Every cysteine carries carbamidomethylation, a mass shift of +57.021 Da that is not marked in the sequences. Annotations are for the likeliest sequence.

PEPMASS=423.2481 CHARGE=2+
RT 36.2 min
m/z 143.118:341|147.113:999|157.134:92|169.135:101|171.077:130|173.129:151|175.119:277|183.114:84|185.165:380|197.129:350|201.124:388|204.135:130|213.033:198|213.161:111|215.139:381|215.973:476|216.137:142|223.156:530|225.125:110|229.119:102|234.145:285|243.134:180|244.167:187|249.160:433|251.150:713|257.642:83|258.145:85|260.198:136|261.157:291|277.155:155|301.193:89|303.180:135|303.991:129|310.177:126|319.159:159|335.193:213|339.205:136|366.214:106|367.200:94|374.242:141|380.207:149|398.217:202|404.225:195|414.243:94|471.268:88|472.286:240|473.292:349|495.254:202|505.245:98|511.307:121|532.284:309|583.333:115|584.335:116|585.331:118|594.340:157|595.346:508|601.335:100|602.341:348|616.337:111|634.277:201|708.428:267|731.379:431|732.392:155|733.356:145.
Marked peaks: 147.113 y1, 234.145 y2, 335.193 y3, 595.346 y5, 708.428 y6, 251.150 b2, 398.217 b3, 511.307 b4, 216.137 y2-18, 380.207 b3-18, 594.340 b5-18, 223.156 a2, 414.243 parent-18^2, 374.242 int. LFL
Proposed sequence: HLFLTSK
Match probability: 80%

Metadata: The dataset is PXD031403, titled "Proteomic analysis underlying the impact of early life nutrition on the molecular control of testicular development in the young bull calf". Sampled organism(s): Bos taurus. Experimental condition: material: testes parenchyma. Digestion was done with trypsin. Note that the data were acquired on Q Exactive with HCD fragmentation.